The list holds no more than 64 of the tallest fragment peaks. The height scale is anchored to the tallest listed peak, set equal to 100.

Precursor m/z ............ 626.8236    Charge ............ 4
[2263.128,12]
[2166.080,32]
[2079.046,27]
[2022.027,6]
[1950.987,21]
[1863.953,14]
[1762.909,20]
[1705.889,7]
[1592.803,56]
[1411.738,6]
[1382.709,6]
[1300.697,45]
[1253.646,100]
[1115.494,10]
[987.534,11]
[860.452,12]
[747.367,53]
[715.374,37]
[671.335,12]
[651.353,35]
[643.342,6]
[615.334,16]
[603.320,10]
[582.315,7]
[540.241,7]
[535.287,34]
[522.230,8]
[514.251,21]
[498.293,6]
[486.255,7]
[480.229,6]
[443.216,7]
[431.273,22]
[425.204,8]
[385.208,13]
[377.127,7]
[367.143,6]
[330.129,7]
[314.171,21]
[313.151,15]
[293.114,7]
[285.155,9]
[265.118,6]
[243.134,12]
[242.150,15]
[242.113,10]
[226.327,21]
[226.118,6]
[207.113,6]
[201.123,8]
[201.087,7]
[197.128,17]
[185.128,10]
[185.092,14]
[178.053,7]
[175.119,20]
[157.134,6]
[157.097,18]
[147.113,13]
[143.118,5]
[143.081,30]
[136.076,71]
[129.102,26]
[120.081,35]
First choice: AAVPSGASTGIYEALELRDGDKQR, probability 99%
PTMs: none | Error: -0.6 ppm | Bond coverage: 17 of 23 | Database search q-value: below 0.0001 | Protein match: Gamma-enolase (Eno2, P07323) | Residues: 33-56 | Neutral mass: 2503.265 Da
Matched peaks:
Y immonium: 136.076
b2: 143.081
internal-PS-CO: 157.097
internal-AL-CO: 157.134
y1: 175.119
internal-PS: 185.092
internal-AL: 185.128
internal-VP: 197.128
internal-EA: 201.087
internal-PSG: 242.113
b3: 242.150
internal-LE: 243.134
internal-YE-CO: 265.118
internal-YE: 293.114
internal-PSGA: 313.151
internal-EAL: 314.171
y3: 431.273
internal-EALE: 443.216
y5: 603.320
y10(2+): 615.334
y12(2+): 715.374
y8: 987.534
y11: 1300.697
y12-H2O: 1411.738
y13: 1592.803
y14: 1705.889
y15: 1762.909
y16: 1863.953
y17: 1950.987
y18: 2022.027
y19: 2079.046
y20: 2166.080
y21: 2263.128

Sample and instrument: The biological material was derived from Rattus norvegicus. Sample conditions: strain: Brown Norway; material: visual cortex; treatment: orchiectomy. The digest was prepared with trypsin. Spectrometer: Orbitrap Exploris 480.